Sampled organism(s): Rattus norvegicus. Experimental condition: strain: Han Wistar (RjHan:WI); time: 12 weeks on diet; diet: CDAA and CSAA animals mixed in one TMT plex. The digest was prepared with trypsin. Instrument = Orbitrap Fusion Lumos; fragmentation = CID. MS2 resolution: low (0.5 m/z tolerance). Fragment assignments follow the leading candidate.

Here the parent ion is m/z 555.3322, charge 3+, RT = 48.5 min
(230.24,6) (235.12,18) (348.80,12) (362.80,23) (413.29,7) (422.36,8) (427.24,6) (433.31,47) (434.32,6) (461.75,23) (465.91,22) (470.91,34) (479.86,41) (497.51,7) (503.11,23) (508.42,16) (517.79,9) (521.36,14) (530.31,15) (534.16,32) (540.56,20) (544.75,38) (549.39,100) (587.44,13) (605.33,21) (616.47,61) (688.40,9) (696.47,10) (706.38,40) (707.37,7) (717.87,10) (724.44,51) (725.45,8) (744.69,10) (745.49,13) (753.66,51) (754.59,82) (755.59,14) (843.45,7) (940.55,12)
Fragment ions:
mz,ion
433.31,y2 +GK(+229.16)
605.33,y4 +GD
706.38,y5 +T
843.45,y6 +H
422.36,y6 2+
940.55,y7 +P
470.91,y7 2+
587.44,b1 +(+229.16)-K(+229.16)
724.44,b2 +H
362.80,b2 2+
479.86,b4 2+ +PH
616.47,b7 2+ +TGD
688.40,y5-H2O
413.29,y6-H2O 2+
461.75,y7-H2O 2+
521.36,b5-H2O 2+
696.47,a2
549.39,precursor-H2O 3+
434.32,y2 isotope
725.45,b2 isotope
Putative peptide: (+229.16)-K(+229.16)HPHTGDGK(+229.16)
Probability correct: 99%
Formula: C65[13C]12H125N18[15N]3O19 | Calculated monoisotopic mass: 1662.9774 Da | Precursor mass error: -1.6 ppm | Explained intensity: 57% | Bonds covered: 6 of 8 | Taxon: Rattus norvegicus | Cleavage: one end was not made by the enzyme | Residues the ladder does not order: G6-D7, G8-K9